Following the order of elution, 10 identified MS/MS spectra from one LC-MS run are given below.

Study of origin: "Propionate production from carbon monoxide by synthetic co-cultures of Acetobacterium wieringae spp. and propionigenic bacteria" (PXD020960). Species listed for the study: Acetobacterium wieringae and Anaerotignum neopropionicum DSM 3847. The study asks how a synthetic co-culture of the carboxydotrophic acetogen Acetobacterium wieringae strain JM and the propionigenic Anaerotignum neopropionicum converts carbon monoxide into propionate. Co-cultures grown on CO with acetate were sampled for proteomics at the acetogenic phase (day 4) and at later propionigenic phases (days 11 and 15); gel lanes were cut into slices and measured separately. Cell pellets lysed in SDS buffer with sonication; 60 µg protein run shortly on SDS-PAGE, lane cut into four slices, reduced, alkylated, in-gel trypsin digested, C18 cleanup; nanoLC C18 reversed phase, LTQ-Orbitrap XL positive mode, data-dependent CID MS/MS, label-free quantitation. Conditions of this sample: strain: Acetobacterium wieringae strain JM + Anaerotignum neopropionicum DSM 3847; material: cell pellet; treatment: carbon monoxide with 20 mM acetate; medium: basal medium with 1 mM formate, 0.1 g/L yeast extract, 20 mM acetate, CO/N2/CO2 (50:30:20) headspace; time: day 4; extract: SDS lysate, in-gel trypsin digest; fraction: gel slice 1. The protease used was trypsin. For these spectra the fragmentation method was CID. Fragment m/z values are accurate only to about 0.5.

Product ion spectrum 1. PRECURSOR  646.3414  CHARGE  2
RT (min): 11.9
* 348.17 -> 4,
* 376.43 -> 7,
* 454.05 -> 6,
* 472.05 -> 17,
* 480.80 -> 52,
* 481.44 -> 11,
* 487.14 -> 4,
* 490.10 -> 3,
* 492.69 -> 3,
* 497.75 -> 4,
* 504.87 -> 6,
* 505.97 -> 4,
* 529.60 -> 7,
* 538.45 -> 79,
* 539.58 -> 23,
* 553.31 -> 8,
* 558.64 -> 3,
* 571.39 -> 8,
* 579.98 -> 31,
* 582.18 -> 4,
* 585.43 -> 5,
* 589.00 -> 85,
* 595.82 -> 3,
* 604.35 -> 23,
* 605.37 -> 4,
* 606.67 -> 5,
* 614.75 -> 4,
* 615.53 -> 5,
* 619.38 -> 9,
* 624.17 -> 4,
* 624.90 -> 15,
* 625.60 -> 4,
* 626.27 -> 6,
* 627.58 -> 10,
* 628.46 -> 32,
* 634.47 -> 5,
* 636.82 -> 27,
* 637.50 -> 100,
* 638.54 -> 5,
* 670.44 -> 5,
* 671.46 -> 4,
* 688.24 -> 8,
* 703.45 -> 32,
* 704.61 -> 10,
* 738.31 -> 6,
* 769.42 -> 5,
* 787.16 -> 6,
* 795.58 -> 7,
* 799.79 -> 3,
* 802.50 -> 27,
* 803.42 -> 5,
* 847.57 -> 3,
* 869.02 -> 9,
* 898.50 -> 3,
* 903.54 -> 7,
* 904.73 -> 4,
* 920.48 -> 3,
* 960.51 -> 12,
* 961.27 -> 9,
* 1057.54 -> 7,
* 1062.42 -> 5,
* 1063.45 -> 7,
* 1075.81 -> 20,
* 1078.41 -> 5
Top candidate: DTN[Deamidated]GTVVVETKK
Match probability: 98%
Explained peaks:
- 604.35: y5
- 703.45: y6
- 802.50: y7
- 903.54: y8
- 960.51: y9
- 480.80: y9 2+
- 538.45: y10 2+
- 589.00: y11 2+
- 490.10: b5
- 688.24: b7
- 1057.54: y10-H2O
- 579.98: y11-H2O 2+
- 769.42: b8-H2O
- 472.05: b5-H2O or y9-H2O 2+
- 637.50: p-H2O 2+
- 605.37: y5 M+1
- 704.61: y6 M+1
- 803.42: y7 M+1
- 904.73: y8 M+1

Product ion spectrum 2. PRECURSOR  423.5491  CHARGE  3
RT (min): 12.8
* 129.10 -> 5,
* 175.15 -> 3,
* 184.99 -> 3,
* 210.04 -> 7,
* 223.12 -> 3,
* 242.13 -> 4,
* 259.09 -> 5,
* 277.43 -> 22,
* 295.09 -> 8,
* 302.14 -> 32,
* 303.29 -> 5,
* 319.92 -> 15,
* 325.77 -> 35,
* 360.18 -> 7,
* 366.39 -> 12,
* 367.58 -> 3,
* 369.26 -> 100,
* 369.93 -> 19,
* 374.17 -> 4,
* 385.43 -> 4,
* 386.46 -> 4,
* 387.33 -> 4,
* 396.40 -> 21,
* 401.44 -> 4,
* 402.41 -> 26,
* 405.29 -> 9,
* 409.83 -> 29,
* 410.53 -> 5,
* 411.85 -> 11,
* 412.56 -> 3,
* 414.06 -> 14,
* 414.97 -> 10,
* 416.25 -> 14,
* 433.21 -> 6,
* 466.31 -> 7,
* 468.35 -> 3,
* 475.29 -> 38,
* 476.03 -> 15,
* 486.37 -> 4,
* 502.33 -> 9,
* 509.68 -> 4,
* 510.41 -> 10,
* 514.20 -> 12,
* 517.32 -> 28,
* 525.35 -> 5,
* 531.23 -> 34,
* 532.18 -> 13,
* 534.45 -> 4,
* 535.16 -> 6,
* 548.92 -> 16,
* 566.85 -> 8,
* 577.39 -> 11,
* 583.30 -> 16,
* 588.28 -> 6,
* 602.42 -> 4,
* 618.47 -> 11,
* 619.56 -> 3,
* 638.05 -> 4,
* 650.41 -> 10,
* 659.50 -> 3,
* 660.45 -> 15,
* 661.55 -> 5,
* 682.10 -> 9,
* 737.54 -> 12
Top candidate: N[Deamidated]GM[Oxidation]IVSPHPTAK
Match probability: 99%
Explained peaks:
- 416.25: y4
- 277.43: y5 2+
- 650.41: y6
- 325.77: y6 2+
- 737.54: y7
- 369.26: y7 2+
- 475.29: y9 2+
- 548.92: y10 2+
- 366.39: y10 3+
- 577.39: y11 2+
- 319.92: b3
- 433.21: b4
- 129.10: y1-H2O
- 409.83: y8-H2O 2+
- 514.20: b5-H2O
- 517.32: b10-H2O 2+
- 302.14: b3-H2O or y3-NH3

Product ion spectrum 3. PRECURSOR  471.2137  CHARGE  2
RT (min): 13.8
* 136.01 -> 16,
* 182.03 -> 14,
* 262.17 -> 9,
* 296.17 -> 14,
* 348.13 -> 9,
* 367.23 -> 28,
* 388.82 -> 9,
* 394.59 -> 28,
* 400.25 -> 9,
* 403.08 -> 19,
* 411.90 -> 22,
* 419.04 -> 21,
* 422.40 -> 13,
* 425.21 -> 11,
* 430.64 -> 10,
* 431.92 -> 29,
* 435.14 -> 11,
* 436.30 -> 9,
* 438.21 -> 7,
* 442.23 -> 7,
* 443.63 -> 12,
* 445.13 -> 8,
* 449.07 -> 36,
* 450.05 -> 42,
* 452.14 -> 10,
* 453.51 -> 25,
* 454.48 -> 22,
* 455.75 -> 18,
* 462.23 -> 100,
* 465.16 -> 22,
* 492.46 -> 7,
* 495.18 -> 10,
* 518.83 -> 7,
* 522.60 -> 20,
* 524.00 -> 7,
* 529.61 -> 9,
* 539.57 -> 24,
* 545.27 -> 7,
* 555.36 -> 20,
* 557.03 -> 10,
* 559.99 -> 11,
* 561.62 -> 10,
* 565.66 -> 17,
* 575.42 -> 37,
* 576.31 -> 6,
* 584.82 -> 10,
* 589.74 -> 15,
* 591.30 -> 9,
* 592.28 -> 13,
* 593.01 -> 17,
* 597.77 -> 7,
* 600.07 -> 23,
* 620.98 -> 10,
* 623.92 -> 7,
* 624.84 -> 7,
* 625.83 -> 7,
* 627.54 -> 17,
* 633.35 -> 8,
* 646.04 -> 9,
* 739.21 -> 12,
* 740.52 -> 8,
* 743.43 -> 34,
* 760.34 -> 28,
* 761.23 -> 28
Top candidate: TTAETAANY
Match probability: 99%
Explained peaks:
- 182.03: y1
- 296.17: y2
- 367.23: y3
- 438.21: y4
- 739.21: y7
- 403.08: b4
- 575.42: b6
- 760.34: b8
- 743.43: b8-NH3
- 462.23: p-H2O 2+
- 136.01: imm. Y
- 576.31: b6 M+1

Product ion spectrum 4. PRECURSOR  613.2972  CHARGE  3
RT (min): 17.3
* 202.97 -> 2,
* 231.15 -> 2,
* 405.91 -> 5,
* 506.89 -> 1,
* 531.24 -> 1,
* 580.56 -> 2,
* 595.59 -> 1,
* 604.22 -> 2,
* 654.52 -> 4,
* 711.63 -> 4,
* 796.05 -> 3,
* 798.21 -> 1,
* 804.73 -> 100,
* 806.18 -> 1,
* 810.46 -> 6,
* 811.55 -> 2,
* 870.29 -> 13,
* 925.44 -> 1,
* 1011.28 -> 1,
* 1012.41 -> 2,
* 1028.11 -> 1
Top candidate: VMGENPVVSDPDTNHVK
Match probability: 90%
Explained peaks:
- 810.46: y7
- 405.91: y7 2+
- 925.44: y8
- 1012.41: y9
- 654.52: y12 2+
- 711.63: y13 2+
- 804.73: y15 2+
- 870.29: y16 2+
- 231.15: b2
- 531.24: b5
- 811.55: y7 M+1

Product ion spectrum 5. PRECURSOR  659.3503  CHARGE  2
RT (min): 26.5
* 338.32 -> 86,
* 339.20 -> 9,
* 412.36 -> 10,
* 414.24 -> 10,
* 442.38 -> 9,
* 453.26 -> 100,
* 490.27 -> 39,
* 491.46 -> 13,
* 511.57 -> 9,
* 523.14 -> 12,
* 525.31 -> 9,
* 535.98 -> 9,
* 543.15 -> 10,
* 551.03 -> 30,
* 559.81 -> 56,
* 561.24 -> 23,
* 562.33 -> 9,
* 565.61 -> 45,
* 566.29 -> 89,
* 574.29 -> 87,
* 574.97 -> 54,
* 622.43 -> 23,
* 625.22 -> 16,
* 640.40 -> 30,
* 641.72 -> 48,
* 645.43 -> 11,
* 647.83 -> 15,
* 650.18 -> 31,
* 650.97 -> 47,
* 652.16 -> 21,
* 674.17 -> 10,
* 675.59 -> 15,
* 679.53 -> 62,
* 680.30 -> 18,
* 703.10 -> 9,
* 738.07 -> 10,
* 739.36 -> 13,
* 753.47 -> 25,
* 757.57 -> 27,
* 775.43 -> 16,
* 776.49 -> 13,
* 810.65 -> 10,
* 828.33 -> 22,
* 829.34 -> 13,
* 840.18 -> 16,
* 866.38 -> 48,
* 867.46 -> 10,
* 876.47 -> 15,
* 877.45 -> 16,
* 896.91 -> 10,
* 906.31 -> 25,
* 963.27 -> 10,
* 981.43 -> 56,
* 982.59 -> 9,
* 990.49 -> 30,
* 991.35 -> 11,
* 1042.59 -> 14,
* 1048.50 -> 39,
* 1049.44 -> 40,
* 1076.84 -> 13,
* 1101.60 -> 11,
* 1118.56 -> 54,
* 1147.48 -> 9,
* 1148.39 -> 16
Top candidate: GIVGDTTLADVEK
Match probability: 99%
Explained peaks:
- 490.27: y4
- 561.24: y5
- 775.43: y7
- 876.47: y8
- 1048.50: y10
- 1147.48: y11
- 574.29: y11 2+
- 442.38: b5
- 828.33: b9
- 1042.59: b11
- 525.31: b6-H2O
- 739.36: b8-H2O
- 414.24: a5
- 650.18: p-H2O 2+
- 491.46: y4 M+1
- 562.33: y5 M+1
- 829.34: b9 M+1

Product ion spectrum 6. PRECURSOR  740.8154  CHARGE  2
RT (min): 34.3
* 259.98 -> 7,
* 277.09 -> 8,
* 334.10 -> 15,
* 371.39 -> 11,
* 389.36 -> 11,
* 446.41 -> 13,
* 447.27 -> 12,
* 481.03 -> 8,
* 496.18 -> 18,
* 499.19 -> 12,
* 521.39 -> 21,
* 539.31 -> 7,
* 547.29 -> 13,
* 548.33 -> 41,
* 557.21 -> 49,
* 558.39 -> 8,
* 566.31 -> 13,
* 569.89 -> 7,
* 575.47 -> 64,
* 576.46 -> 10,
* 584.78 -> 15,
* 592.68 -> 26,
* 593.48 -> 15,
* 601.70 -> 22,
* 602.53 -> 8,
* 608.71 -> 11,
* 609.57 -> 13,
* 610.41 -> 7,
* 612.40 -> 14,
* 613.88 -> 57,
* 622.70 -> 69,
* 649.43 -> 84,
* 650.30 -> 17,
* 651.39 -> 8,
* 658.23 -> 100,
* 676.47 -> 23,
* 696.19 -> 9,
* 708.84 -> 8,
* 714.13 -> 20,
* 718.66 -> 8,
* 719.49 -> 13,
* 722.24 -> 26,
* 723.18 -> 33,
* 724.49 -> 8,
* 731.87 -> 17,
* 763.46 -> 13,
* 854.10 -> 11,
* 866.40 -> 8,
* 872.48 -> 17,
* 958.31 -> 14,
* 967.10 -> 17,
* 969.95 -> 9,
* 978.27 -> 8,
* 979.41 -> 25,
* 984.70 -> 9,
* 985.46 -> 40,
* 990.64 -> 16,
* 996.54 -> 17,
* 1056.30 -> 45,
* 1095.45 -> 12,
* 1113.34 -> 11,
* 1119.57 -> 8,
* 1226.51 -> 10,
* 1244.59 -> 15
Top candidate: EDM[Oxidation]HNASALAGMAF
Match probability: 99%
Explained peaks:
- 496.18: y5
- 676.47: y13 2+
- 714.13: b6
- 872.48: b8
- 985.46: b9
- 1056.30: b10
- 1113.34: b11
- 557.21: b11 2+
- 1244.59: b12
- 622.70: b12 2+
- 658.23: b13 2+
- 696.19: b6-H2O
- 1095.45: b11-H2O
- 1226.51: b12-H2O
- 731.87: p-H2O 2+

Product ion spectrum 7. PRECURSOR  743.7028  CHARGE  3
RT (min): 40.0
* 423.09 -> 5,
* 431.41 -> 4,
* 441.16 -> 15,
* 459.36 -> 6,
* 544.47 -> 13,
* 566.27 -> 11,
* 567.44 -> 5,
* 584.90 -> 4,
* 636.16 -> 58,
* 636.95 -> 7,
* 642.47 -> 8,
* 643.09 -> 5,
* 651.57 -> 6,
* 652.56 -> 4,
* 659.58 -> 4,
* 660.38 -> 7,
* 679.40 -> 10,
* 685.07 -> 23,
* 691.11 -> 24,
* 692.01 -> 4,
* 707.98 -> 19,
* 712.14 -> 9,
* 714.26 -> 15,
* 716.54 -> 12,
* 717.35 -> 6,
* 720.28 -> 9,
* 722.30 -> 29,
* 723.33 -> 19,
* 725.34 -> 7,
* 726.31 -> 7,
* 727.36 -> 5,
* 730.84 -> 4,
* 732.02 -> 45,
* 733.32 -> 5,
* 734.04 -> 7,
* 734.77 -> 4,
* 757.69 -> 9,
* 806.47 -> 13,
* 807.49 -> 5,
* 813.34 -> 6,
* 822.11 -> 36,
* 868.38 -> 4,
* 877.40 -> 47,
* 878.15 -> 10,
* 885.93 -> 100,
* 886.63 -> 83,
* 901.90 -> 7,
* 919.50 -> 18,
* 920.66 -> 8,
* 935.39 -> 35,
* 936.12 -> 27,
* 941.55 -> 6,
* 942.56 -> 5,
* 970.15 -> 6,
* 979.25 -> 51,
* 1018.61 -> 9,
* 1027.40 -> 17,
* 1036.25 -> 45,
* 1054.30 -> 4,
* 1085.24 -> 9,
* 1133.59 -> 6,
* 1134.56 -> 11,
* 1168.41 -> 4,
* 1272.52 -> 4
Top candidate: ASNSVQEVMDLGC[Carbamidomethyl]VAHLSAIK
Match probability: 90%
Explained peaks:
- 584.90: y11 2+
- 642.47: y12 2+
- 707.98: y13 2+
- 757.69: y14 2+
- 822.11: y15 2+
- 885.93: y16 2+
- 935.39: y17 2+
- 979.25: y18 2+
- 1036.25: y19 2+
- 691.11: y19 3+
- 720.28: y20 3+
- 459.36: b5
- 716.54: b7
- 441.16: b5-H2O
- 717.35: b7 M+1

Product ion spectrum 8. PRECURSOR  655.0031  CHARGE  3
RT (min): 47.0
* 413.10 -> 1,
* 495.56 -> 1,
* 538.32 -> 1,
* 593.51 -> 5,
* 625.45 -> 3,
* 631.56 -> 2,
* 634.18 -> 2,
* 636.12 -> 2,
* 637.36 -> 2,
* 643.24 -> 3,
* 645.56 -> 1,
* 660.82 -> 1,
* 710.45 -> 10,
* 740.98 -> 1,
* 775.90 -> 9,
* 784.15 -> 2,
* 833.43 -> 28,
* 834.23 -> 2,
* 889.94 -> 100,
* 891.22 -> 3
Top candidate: ALLDMVAEMNAVSDDIKK
Match probability: 90%
Explained peaks:
- 710.45: y13 2+
- 775.90: y14 2+
- 833.43: y15 2+
- 889.94: y16 2+
- 643.24: b6

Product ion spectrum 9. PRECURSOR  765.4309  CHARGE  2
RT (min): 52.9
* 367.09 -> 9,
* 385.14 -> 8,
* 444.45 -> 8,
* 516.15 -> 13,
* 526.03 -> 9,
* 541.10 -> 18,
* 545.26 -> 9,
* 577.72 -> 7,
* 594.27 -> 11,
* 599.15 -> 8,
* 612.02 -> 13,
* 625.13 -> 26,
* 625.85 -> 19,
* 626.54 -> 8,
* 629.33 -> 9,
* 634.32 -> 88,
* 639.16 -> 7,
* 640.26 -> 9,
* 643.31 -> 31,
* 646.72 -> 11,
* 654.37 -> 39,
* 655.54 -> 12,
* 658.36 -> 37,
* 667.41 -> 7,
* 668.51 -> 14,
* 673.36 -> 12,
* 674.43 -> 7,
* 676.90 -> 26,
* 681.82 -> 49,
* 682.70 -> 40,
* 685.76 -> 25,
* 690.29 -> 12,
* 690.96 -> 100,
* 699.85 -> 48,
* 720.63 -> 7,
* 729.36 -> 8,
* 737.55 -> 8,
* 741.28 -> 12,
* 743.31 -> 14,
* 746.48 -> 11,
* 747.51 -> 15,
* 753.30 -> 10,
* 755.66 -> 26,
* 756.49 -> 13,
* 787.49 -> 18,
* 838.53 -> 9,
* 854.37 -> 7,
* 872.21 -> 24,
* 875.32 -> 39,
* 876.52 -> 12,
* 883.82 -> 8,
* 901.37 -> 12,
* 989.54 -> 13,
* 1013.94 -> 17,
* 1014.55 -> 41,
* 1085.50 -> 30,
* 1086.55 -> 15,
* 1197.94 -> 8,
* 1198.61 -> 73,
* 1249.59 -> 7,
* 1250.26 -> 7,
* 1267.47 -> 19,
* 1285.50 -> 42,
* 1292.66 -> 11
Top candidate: ADKETIENIALSIL
Match probability: 99%
Explained peaks:
- 516.15: y5
- 629.33: y6
- 743.31: y7
- 545.26: b5
- 658.36: b6
- 787.49: b7
- 901.37: b8
- 1014.55: b9
- 1085.50: b10
- 1198.61: b11
- 1285.50: b12
- 643.31: b12 2+
- 699.85: b13 2+
- 854.37: y8-H2O
- 640.26: b6-H2O

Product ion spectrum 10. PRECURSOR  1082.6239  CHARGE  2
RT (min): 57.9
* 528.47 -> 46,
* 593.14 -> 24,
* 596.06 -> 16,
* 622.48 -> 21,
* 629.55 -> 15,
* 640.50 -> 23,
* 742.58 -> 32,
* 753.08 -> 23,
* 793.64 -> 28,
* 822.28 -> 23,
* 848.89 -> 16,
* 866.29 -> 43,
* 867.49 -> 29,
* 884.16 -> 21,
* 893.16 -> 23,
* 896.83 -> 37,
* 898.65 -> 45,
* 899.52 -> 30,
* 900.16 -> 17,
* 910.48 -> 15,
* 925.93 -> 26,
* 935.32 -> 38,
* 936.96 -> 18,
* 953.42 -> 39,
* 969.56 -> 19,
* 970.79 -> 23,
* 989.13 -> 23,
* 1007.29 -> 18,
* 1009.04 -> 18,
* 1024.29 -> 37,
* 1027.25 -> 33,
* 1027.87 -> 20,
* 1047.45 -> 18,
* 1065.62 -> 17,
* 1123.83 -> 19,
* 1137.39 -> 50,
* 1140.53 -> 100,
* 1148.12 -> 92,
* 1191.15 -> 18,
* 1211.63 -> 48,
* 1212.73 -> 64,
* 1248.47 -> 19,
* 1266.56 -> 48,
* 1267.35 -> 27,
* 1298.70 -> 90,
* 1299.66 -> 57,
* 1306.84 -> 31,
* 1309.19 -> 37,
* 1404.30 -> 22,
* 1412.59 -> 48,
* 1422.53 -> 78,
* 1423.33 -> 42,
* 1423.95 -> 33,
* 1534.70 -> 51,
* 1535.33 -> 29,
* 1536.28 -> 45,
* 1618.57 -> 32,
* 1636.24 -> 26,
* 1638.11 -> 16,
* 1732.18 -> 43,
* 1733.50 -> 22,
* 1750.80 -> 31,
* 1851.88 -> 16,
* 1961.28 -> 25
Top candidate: LLSPEAAAISALEGVLTNPLGK
Match probability: 99%
Explained peaks:
- 528.47: y5
- 898.65: y9
- 1027.25: y10
- 1140.53: y11
- 1211.63: y12
- 1298.70: y13
- 925.93: y19 2+
- 969.56: y20 2+
- 753.08: b8
- 866.29: b9
- 953.42: b10
- 1024.29: b11
- 1137.39: b12
- 1266.56: b13
- 1422.53: b15
- 1750.80: b18
- 593.14: b6-H2O
- 935.32: b10-H2O
- 1248.47: b13-H2O
- 867.49: b9 M+1
- 899.52: y9 M+1
- 1299.66: y13 M+1